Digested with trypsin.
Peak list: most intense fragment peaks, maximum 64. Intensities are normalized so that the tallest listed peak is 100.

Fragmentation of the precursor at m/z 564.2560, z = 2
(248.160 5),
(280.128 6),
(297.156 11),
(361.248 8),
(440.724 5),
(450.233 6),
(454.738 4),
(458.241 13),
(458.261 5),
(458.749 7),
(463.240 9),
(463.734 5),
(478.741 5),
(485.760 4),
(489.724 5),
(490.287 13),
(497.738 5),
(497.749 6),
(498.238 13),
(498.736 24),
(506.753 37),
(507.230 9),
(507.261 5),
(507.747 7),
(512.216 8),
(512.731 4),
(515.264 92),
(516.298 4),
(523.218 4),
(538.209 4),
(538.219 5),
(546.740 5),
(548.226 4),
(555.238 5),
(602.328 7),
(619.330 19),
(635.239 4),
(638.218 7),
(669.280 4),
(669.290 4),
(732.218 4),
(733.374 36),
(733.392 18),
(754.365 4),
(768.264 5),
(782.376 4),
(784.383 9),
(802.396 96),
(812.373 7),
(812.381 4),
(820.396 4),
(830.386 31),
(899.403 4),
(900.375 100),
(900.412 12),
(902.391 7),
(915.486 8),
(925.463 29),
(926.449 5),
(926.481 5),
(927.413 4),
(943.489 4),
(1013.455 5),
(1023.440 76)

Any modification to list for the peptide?
Yes: phosphorylation on S3.

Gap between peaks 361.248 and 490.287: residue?
The spacing of 129.039 matches glutamate (E), whose residue mass is 129.043.

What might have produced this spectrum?
NLS(ph)NEELTK
Certainty: 99%

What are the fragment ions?
248.16  y2
297.16  b3-H3PO4
361.25  y3
458.24  y8-H3PO4++
490.29  y4
507.23  y8++
515.26  precursor-H3PO4++
619.33  y5
638.22  b5
669.28  b6-H3PO4
733.37  y6
802.40  y7-H3PO4
900.38  y7
915.49  y8-H3PO4
1013.46  y8

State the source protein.
F-BAR domain only protein 2 (FCHO2, Q0JRZ9), residues 401 to 409.

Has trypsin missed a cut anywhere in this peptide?
No, none.

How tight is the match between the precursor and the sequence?
+5.9 ppm, based on a calculated m/z of 564.2526.

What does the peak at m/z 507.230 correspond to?
Assignment for m/z 507.230: y8++, i.e. the last 8 residues (LSNEELTK), charge 2+.